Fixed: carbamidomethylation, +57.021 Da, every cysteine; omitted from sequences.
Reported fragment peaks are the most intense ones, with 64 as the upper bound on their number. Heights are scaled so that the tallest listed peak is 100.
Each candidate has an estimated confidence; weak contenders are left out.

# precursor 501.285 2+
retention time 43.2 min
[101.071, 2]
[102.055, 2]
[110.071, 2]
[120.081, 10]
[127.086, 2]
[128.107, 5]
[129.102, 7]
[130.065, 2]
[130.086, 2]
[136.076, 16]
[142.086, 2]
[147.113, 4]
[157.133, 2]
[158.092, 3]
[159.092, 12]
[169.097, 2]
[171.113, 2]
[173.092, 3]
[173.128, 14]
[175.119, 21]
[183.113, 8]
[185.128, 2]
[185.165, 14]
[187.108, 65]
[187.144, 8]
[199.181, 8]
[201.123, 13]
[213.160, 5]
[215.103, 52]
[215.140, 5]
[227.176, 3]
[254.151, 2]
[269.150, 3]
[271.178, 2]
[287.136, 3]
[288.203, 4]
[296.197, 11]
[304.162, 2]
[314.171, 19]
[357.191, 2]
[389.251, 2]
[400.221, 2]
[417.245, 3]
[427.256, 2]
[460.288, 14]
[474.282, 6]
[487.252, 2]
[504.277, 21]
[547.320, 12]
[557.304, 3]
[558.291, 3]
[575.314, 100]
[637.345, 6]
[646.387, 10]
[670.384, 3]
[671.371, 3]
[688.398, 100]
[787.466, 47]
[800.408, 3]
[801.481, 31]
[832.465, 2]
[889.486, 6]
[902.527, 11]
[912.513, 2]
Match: DVVLASLER (prob. 99%)
Modified residues: none | Chemical formula: C43H76N12O15 | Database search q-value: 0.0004 | Order not shown by the fragments: D1-V2
Peak identities:
y1+: 175.12
y2+: 304.16
y3+: 417.25
y4+: 504.28
y5+: 575.31
y6+: 688.40
y7+: 787.47
b2+: 215.10
b3+: 314.17
b4+: 427.26
y1-NH3+: 158.09
y2-NH3+: 287.14
y3-NH3+: 400.22
y4-NH3+: 487.25
y5-H2O+: 557.30
y5-NH3+: 558.29
y6-H2O+: 670.38
y6-NH3+: 671.37
a2+: 187.11
internal-LA-CO: 157.13
internal-SL-CO: 173.13
internal-SL-H2O: 183.11
internal-LA: 185.13
internal-VL-CO: 185.17
internal-SL: 201.12
internal-VL: 213.16
Imm-E: 102.06

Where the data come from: Protein cleavage by trypsin. MS used: Orbitrap Fusion Lumos.